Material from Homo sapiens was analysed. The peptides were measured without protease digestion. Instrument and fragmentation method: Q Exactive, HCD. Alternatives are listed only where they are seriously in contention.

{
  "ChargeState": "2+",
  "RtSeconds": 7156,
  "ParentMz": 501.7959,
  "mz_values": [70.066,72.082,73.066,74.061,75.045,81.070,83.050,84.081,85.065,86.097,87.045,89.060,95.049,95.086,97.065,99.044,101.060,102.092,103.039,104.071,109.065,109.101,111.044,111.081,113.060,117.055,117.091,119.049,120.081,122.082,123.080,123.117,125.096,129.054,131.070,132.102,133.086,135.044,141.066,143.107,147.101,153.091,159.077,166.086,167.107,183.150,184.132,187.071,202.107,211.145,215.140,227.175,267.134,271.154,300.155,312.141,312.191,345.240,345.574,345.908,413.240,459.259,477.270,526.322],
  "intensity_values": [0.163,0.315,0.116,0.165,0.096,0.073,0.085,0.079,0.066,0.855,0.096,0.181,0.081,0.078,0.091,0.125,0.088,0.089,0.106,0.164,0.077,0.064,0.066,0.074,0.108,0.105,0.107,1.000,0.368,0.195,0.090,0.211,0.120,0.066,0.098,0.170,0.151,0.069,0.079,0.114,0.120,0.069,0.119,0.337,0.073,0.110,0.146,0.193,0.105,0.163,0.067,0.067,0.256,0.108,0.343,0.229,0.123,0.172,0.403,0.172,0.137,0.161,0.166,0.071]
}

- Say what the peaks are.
  166.09 y1; 267.13 y2; 477.27 y4; 187.07 b2; 300.16 b3; 413.24 b4; 526.32 b5; 459.26 y4-18; 159.08 a2; 312.19 int(PLT); 70.07 imm(P); 74.06 imm(T); 86.10 imm(L/I); 120.08 imm(F)

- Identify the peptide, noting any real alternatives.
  {"GELLLPLTF": "very high, 99%"}

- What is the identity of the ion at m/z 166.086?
  The peak at m/z 166.086 is y1: the last residue (F), charge 1+.

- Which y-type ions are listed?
  y1, y2 and y4.

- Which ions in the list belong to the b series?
  b2, b3, b4 and b5.

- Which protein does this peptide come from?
  Palmitoyltransferase ZDHHC12 (ZDHHC12, Q96GR4), residues 42 to 50.